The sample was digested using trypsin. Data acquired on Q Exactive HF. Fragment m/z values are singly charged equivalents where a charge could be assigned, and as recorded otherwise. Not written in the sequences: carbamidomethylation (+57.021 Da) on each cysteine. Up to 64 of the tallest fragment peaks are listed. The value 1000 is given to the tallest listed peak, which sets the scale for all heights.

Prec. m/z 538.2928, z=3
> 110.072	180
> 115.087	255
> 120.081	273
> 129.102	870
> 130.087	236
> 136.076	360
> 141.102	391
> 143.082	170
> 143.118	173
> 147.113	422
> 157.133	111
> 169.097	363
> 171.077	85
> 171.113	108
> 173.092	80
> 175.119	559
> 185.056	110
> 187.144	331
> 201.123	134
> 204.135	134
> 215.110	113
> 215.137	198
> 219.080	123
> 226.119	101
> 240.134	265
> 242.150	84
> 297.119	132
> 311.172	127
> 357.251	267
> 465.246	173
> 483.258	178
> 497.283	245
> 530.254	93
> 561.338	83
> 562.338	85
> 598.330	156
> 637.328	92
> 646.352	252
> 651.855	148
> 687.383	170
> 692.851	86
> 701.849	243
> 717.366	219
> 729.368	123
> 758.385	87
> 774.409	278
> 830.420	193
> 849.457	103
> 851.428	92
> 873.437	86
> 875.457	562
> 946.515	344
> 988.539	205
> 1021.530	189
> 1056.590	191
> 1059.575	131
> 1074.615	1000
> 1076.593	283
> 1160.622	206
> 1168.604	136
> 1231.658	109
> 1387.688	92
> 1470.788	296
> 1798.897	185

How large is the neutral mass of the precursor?
1611.857 Da, the result of (m/z minus 1.00728) times 3.

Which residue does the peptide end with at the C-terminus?
Arginine (R).

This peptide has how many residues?
The peptide has 16 residues.

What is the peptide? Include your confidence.
AAPAAATALTQDDLKR, firm, 99%

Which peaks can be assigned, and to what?
175.119 = y1, 646.352 = y5, 774.409 = y6, 875.457 = y7, 988.539 = y8, 1059.575 = y9, 1160.622 = y10, 1231.658 = y11, 651.855 = y12²⁺, 687.383 = y13²⁺, 1470.788 = y14, 143.082 = b2, 240.134 = b3, 311.172 = b4, 115.087 = a2, 483.258 = PAAATA internal

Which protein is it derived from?
ribose-5-phosphate isomerase (LOC100840549, I1H368), residues 38 to 53.

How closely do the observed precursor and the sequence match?
That is an error of -0.9 ppm, since the calculated m/z is 538.2933.

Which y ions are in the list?
y1, y5, y6, y7, y8, y9, y10, y11, y12, y13 and y14.

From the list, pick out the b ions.
b2, b3 and b4.